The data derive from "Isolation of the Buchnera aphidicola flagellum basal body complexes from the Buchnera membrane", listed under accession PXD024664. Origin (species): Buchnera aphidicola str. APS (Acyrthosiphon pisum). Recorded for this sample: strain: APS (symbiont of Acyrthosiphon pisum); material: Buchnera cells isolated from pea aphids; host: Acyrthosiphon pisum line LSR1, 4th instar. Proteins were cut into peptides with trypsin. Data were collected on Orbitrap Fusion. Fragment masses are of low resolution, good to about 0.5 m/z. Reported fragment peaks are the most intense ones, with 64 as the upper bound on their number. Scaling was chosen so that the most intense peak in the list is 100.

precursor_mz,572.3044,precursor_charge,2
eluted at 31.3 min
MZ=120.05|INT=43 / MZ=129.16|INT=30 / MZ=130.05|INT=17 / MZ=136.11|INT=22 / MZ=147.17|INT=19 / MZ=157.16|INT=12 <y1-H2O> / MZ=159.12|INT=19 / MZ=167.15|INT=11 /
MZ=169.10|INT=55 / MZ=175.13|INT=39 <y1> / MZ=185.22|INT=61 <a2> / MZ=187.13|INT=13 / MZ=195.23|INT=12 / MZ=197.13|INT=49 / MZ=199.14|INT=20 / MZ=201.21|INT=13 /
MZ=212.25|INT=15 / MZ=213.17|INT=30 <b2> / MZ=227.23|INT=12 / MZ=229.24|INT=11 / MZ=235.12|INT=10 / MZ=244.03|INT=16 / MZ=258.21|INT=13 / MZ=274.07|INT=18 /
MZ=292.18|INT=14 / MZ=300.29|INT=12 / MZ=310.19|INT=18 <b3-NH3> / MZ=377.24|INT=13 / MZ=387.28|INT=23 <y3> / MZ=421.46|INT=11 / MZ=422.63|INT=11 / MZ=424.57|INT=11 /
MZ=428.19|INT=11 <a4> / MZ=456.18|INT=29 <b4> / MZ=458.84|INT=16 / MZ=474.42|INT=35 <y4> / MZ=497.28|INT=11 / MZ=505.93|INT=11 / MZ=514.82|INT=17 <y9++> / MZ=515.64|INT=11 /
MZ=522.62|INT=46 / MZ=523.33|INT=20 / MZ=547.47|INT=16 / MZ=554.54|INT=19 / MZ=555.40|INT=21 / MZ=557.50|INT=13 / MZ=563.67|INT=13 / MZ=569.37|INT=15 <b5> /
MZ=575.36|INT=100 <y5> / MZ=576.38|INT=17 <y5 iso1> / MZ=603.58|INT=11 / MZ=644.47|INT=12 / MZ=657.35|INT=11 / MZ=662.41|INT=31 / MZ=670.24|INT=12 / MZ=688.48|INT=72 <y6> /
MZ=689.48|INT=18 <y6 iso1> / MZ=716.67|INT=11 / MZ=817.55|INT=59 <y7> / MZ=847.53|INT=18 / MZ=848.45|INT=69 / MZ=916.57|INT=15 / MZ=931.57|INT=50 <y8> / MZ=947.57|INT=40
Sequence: DPNELTSIVR [moderate]; else DPNELTSLVR [very weak]
I/L variants: identical fragment masses.
Neutral mass: 1142.594 Da